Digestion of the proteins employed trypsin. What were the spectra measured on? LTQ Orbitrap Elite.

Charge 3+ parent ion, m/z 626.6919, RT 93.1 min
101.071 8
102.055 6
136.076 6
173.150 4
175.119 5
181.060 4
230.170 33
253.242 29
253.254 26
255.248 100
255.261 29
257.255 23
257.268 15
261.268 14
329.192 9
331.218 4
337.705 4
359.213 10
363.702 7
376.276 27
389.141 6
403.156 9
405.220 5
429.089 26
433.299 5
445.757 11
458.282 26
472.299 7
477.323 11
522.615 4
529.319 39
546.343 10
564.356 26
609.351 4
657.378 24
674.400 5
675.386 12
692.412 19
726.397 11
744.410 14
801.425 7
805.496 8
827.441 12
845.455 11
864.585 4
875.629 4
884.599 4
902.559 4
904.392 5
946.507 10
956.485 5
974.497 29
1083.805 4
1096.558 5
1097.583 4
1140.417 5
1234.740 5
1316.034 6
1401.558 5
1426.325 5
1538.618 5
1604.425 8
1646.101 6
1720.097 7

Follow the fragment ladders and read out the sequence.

At charge 3+, a precursor m/z of 626.6919 gives a neutral mass of 1877.054 Da.

Beginning at water plus a proton (19.018), read the y ions from the C-terminus:
y1 376.276: +357.258 = K(+229.16)
y2 477.323: +101.047 = T
y3 564.356: +87.033 = S
y4 692.412: +128.056 = Q
y5 805.496: +113.084 = L/I
Between the last y ion and the whole peptide (MH+): 1072.57 = an unassigned stretch

b ladder, starting at 1.007 for a proton, read from the N-terminus:
b1 359.213: +358.206 = E with the terminal +229.16
b2 458.282: +99.069 = V
b3 529.319: +71.037 = A
b4 657.378: +128.059 = Q
b5 744.410: +87.032 = S
b6 845.455: +101.045 = T
b7 974.497: +129.042 = E

Joining the ladders at b 974.497 and y 805.496: 99.08 = V

Match: [TMT6plex]-EVAQSTEVLQSTK[TMT6plex], calculated mass 1877.051 Da. The ladders do not distinguish L from I.

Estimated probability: 99%
Peaks accounted for: 376.276 [y1] | 477.323 [y2] | 564.356 [y3] | 692.412 [y4] | 805.496 [y5] | 359.213 [b1] | 458.282 [b2] | 529.319 [b3] | 657.378 [b4] | 744.410 [b5] | 845.455 [b6] | 974.497 [b7] | 546.343 [y3-H2O] | 674.400 [y4-H2O] | 337.705 [y4-H2O²⁺] | 726.397 [b5-H2O] | 827.441 [b6-H2O] | 956.485 [b7-H2O] | 331.218 [a1] | 946.507 [a7] | 101.071 [imm. Q] | 102.055 [imm. E] | 230.170 [intact tag]